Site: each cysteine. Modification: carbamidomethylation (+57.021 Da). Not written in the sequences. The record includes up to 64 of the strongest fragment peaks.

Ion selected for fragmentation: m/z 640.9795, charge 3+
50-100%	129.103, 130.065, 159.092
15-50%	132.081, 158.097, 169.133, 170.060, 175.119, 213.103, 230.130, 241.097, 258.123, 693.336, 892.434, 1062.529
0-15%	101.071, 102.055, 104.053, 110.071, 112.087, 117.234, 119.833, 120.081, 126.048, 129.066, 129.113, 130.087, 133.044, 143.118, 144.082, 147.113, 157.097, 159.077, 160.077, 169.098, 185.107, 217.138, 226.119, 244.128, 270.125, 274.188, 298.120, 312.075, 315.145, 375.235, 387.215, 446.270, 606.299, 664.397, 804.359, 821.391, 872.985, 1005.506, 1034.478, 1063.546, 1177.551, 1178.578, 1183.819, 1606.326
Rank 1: WAGVSDKDGLAQSCATVR, probability 0.99
Modified residues: only the fixed ones
Elemental formula: C80H129N25O28S
Monoisotopic mass: 1919.9160 Da
Precursor error: +0.4 ppm
Explained intensity: 45%
Backbone bonds with an ion: 13 of 17
Taxon: Cupriavidus necator
Precursor neutral mass: 1919.917 Da
Fragment ions: y1 = 175.119 | y2 = 274.188 | y3 = 375.235 | y4 = 446.270 | y5 = 606.299 | y6 = 693.336 | y7 = 821.391 | y8 = 892.434 | y9 = 1005.506 | y10 = 1062.529 | y11 = 1177.551 | b2 = 258.123 | b3 = 315.145 | y7-NH3 = 804.359 | a2 = 230.130 | int(GVS-H2O) = 226.119 | int(GVS) = 244.128 | Imm-Q = 101.071 | Imm-R-NH3 = 112.087 | Imm-R = 129.113 | Imm-C(cam) = 133.044 | Imm-W = 159.092

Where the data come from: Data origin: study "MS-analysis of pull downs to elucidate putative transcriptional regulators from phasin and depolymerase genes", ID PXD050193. Organism: Cupriavidus necator H16. The sample: strain: Re2058/pCB113 (derived from H16); material: promoter pull-down eluate from crude protein extract; medium: mineral salts medium with canola oil and urea; treatment: promoter DNA pull-down. Cleaved with trypsin. Spectrometer: Q Exactive HF. Fragment m/z values are singly charged equivalents where a charge could be assigned, and as recorded otherwise.